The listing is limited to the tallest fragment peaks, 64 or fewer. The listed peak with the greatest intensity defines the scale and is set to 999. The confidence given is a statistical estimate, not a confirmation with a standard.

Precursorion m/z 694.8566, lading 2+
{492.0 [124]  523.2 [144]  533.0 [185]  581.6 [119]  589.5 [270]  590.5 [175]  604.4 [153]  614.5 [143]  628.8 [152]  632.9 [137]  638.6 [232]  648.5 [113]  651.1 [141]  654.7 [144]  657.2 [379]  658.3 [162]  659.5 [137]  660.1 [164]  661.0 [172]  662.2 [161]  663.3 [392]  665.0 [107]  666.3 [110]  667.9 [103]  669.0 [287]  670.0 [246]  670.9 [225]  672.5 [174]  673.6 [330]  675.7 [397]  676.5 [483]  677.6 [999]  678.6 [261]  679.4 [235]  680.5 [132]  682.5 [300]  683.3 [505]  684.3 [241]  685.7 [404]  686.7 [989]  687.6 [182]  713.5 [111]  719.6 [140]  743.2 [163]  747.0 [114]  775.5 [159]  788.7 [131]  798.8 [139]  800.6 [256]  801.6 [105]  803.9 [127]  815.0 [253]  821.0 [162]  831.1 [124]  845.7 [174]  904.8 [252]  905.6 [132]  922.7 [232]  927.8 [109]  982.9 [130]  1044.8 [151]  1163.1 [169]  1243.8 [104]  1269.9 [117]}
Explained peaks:
- 589.5: y5
- 614.5: b6
- 676.5: y6
- 685.7: precursor-H2O++
- 713.5: b7
- 775.5: y7
- 800.6: b8
- 801.6: b8 13C
- 904.8: y8
- 905.6: y8 13C
Candidates, best first:
- ATQALEVSGQEQK (high)
Formula: C57H97N17O23; Error: +3.1 ppm; Matched intensity: 16%; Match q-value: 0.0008; Measured neutral mass: 1387.699 Da; Order taken from the database: A1-L5, G9-K13

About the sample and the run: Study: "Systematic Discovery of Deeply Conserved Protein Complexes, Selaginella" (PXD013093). Organism(s): Selaginella moellendorffii. Experimental condition: run type: fraction series; material: green tissue; extract: native protein extract, size exclusion chromatography; fraction: SEC fraction 04. Digest: trypsin. Data acquired on Orbitrap Fusion Lumos. Fragments were measured at unit resolution, so match them within 0.5 m/z.